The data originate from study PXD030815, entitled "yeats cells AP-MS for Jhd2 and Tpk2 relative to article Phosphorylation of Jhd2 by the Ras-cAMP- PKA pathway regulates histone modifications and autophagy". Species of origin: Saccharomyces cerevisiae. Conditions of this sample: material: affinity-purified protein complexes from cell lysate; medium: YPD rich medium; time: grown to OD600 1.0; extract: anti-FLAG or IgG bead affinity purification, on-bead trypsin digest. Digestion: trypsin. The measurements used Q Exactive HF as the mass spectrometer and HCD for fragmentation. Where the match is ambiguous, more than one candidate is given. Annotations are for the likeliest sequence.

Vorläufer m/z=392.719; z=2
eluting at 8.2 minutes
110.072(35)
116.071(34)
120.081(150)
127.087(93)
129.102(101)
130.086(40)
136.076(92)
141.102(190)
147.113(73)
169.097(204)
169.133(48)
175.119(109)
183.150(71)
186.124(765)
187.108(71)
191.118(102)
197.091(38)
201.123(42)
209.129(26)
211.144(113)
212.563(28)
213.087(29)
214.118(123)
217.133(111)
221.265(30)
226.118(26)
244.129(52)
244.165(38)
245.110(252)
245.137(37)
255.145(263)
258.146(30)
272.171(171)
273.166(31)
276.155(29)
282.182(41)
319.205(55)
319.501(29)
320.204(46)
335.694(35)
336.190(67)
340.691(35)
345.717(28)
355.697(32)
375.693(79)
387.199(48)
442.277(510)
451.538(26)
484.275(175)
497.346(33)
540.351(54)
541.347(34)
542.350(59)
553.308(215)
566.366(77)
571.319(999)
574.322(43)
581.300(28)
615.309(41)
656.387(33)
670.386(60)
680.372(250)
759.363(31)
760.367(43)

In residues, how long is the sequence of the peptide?
Residue count: 7.

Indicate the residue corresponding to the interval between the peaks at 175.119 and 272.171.
Gap: 97.052 | Match: proline (P) | Residue mass: 97.053

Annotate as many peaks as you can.
175.12 -> y(1), 183.15 -> LP-CO internal, 186.12 -> a(2), 197.09 -> b(2)-NH3, 211.14 -> LP internal, 214.12 -> b(2), 255.15 -> y(2)-NH3, 272.17 -> y(2), 335.69 -> y(6) 2+, 442.28 -> y(4), 553.31 -> y(5)-H2O, 571.32 -> y(5), 670.39 -> y(6)

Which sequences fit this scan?
NVEGLPR
Est. probability: 0.98
Could also be: none close

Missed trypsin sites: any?
No missed sites.

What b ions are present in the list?
b2.